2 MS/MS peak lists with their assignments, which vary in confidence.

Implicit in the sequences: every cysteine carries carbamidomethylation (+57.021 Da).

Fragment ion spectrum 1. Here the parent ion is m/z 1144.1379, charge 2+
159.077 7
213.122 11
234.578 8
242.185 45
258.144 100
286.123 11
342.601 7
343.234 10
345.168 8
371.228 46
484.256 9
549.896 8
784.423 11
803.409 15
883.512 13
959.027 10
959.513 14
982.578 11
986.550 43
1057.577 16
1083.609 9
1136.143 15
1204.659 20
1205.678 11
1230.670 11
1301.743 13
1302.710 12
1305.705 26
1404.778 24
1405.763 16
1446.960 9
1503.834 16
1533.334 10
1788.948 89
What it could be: {"TGVLKPGMVVTFAPVNVTTEVK": "90%"}
PTMs: none | Formula: C104H175N25O30S | Share of listed intensity explained: 79% | Cleavage: one end was not made by the enzyme | Order taken from the database: T1-G2, P6-M8, P14-K22
Peak annotations: 986.550 is y9, 1057.577 is y10, 1204.659 is y11, 1305.705 is y12, 1404.778 is y13, 1503.834 is y14, 1788.948 is y17, 959.027 is y18++, 159.077 is b2, 258.144 is b3, 371.228 is b4, 784.423 is b8, 883.512 is b9, 982.578 is b10, 1083.609 is b11, 1230.670 is b12, 1301.743 is b13, 343.234 is a4, 242.185 is int(LK), 286.123 is int(PGM), 484.256 is int(PGMVV)

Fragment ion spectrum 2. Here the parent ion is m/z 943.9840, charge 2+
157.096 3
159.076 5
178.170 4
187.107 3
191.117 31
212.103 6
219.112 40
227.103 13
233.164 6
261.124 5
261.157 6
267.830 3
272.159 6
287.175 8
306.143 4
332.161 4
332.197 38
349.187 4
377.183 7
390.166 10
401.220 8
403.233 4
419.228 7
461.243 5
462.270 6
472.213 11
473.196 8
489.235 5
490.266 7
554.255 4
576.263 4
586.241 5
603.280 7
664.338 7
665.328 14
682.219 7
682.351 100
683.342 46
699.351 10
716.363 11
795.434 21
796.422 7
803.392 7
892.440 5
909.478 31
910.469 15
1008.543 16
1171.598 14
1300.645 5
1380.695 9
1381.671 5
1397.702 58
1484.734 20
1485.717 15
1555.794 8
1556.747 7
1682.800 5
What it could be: {"AFLASPEYVNLPIN[-17.0265]GNGK": "35%", "AFLASPEYVNLPINGN[-17.0265]GK": "35%", "anything else": "30%"}
The site of the modification is ambiguous.
Peak annotations, assuming the first: 472.213 is y5, 682.351 is y7, 795.434 is y8, 909.478 is y9, 1008.543 is y10, 1171.598 is y11, 1300.645 is y12, 1397.702 is y13, 699.351 is y13++, 1484.734 is y14, 219.112 is b2, 332.197 is b3, 403.233 is b4, 490.266 is b5, 716.363 is b7, 187.107 is y2-NH3, 665.328 is y7-NH3, 892.440 is y9-NH3, 191.117 is a2, 462.270 is a5, 159.076 is int(AS), 227.103 is int(PE), 233.164 is int(FL-CO), 261.157 is int(FL), 272.159 is int(LAS), 377.183 is int(YVN), 390.166 is int(PEY), 419.228 is int(FLAS), 489.235 is int(PEYV), 603.280 is int(PEYVN)

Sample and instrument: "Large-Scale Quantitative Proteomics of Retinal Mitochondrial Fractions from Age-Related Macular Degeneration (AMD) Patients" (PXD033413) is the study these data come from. Source organism: Homo sapiens. Sample conditions: material: retinal pigment epithelium, organelle-enriched fraction; clinical group: no AMD (Minnesota Grading System stage 1). Protease used: trypsin. Instrument of acquisition: Orbitrap Fusion Lumos.